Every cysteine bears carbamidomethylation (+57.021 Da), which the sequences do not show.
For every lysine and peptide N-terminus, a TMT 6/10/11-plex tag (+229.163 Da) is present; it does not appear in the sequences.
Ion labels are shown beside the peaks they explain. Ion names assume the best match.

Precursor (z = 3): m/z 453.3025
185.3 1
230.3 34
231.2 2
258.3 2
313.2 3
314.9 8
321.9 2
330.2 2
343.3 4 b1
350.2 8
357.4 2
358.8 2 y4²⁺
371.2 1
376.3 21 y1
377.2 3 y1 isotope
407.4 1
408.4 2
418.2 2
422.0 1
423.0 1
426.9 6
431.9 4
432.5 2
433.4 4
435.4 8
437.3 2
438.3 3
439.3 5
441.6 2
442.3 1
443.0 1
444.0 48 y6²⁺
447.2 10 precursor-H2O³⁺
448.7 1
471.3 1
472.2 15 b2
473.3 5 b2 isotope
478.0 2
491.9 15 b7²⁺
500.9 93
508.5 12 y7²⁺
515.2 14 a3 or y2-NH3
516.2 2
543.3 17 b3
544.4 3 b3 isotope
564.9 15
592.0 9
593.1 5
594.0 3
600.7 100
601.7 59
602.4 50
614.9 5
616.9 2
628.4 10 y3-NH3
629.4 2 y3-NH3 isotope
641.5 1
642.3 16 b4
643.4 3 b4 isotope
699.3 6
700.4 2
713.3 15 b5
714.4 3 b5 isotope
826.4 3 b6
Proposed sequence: LEAVALRK, high
Modified residues: only the fixed ones
Calculated monoisotopic mass: 1356.8859 Da
Mass error: -0.1 ppm
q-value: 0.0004
Source protein: Sorting nexin-30 (Snx30, Q8CE50)
Residues: 355-362
Organism: Mus musculus
Residues the ladder does not order: none

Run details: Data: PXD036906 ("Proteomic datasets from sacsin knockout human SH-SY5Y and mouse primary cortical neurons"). Origin (species): Mus musculus. Digestion of the proteins employed trypsin. Fragmentation: CID. Fragment masses are of low resolution, good to about 0.5 m/z.